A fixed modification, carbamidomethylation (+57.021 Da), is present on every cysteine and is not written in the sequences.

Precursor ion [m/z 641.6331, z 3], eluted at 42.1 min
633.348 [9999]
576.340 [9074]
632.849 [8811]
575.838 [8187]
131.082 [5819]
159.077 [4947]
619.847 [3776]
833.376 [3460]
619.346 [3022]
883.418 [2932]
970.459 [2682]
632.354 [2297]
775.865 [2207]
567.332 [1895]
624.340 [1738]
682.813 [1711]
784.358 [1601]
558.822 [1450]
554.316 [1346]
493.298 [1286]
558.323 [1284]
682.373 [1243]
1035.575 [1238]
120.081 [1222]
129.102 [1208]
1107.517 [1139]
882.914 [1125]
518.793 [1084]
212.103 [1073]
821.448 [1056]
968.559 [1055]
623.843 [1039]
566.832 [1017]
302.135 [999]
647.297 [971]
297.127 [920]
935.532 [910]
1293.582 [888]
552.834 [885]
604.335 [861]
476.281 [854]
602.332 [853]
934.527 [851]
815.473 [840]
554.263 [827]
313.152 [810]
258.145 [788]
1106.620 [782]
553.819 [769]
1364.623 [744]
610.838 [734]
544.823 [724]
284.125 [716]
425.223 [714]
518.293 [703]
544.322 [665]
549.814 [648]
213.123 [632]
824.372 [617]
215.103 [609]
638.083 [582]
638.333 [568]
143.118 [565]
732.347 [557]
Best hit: SAVDSVAGEHSVSGRSSAYG
Conf.: 0.99
Modified residues: none
Theoretical neutral mass: 1921.8766 Da
Mass error: +0.5 ppm
Intensity explained: 27%
Backbone bonds with an ion: 9 of 19
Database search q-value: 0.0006
Neutral mass: 1921.877 Da
Peptide ends: one end was not made by the enzyme
Stretches of unproven order: S1-A2, G8-E9, S11-V12, S13-G20
Matched peaks: 131.082 a2, 159.077 b2, 258.145 b3, 284.125 internal VDS-H2O, 302.135 internal VDS, 554.263 y11^2+, 647.297 y13^2+, 682.813 y14^2+, 732.347 y15^2+, 775.865 y16^2+, 784.358 y8, 824.372 y17-H2O^2+, 833.376 y17^2+, 882.914 y18^2+, 970.459 y10, 1107.517 y11, 1293.582 y13, 1364.623 y14

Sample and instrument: Digestion protease: Asp-N. The spectra come from Orbitrap Exploris 480, and fragmentation was by HCD.